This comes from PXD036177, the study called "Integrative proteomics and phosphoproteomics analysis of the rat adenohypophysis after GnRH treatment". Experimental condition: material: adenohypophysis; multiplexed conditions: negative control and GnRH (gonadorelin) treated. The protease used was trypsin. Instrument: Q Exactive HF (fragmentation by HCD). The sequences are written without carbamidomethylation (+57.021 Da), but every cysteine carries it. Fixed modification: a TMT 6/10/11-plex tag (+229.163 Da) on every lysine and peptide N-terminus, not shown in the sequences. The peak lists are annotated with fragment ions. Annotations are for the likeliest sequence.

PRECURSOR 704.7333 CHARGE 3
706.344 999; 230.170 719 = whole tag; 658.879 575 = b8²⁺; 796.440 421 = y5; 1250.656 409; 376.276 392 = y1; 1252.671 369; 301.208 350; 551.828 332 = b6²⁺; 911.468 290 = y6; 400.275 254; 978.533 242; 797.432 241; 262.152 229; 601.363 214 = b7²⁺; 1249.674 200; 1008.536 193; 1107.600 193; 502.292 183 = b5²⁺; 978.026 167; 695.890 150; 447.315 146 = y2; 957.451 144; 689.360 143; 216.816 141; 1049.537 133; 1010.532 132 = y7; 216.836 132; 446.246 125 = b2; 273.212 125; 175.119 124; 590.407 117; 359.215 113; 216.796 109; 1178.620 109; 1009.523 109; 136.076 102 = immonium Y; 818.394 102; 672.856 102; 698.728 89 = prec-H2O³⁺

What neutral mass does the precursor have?
2111.178 Da, where the mass equals 3 times (m/z − 1.00728).

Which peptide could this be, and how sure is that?
TDKAEVVN(+0.98)GYEAK (prob. 0.99)

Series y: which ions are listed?
y1, y2, y5, y6 and y7.

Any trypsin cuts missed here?
Count: 1. Location: after K3.